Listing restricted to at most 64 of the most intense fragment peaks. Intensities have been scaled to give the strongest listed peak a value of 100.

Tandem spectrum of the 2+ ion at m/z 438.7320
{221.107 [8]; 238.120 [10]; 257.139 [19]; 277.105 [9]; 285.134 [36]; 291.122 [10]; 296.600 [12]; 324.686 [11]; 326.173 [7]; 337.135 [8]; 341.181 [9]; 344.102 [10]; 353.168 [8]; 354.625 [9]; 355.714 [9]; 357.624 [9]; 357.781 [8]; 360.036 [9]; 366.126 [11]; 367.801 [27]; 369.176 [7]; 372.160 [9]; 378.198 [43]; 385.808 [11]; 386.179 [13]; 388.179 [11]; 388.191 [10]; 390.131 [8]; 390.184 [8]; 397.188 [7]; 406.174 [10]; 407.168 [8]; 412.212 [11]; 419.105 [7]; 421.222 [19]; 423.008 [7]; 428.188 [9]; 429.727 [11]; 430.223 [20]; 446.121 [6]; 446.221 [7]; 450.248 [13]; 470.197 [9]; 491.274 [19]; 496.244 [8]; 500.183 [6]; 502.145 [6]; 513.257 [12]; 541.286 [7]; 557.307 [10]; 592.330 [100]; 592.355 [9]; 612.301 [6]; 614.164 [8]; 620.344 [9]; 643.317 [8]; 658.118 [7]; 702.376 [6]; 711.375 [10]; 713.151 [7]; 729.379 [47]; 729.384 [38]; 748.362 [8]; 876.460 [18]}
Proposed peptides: {"FHTISGSK": "99%"}
Calculated mass: 875.4501 Da
Mass error: -0.8 ppm
Intensity explained: 37%
Bond coverage: 5 of 7
Neutral mass: 875.449 Da
Peak identities:
592.330 → y6
378.198 → y4
729.384 → y7
285.134 → b2
430.223 → p-NH3++
257.139 → a2
491.274 → y5
386.179 → b3
429.727 → p-H2O++
711.375 → y7-H2O
643.317 → b6

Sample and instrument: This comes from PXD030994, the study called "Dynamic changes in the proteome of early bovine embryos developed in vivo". The sample was taken from Bos taurus. Cleaved with trypsin. The mass spectrometer used for acquisition was timsTOF Pro.